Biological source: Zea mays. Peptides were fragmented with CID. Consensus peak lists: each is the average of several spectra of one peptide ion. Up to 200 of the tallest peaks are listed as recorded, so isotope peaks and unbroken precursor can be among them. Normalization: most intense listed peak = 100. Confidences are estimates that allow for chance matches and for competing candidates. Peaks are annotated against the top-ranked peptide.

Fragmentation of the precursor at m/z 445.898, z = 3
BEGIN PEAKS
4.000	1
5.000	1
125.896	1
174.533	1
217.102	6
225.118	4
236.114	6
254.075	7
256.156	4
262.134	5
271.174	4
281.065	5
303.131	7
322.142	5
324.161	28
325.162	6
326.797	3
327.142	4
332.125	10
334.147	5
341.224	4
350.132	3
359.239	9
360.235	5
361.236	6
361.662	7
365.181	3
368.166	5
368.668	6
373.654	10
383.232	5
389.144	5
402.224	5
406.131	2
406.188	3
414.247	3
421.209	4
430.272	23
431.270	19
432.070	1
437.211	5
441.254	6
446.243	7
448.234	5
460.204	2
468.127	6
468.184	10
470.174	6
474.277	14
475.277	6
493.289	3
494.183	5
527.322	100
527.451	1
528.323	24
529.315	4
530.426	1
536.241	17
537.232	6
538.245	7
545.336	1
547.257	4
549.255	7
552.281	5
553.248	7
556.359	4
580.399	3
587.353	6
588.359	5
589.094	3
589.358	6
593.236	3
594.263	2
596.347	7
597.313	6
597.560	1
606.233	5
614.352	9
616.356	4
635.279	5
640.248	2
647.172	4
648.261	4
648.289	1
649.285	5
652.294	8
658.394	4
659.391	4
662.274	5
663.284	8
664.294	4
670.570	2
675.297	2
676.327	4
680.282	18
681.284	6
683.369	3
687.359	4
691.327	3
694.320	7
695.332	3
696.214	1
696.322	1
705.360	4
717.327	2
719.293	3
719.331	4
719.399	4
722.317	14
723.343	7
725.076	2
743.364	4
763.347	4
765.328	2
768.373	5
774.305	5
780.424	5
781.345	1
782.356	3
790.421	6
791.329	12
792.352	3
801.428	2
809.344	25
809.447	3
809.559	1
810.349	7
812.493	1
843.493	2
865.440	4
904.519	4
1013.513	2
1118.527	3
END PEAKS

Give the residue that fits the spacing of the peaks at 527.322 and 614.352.
The gap amounts to 87.030; the matching residue is serine (S) at residue mass 87.032.

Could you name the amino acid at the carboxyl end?
Arginine, symbol R.

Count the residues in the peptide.
It contains 12 residues.

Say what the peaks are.
* 359.239 = y3 +AIR
* 430.272 = y4 +A
* 527.322 = y5 +P
* 614.352 = y6 +S
* 324.161 = b3 +SVH
* 421.209 = b4 +P
* 536.241 = b5 +D
* 722.317 = b6 +W
* 361.662 = b6^2
* 809.344 = b7 +S
* 271.174 = y2-NH3
* 341.224 = y3-H2O
* 596.347 = y6-H2O
* 791.329 = b7-H2O
* 694.320 = a6
* 781.345 = a7
* 389.144 = DWS internal
* 325.162 = b3 13C
* 528.323 = y5 13C
* 695.332 = a6 13C
* 810.349 = b7 13C

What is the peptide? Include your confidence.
{"SVHPDWSPAAIR": "very high"}

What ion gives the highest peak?
m/z 527.322 = y5; the last 5 residues (PAAIR), charge 1+.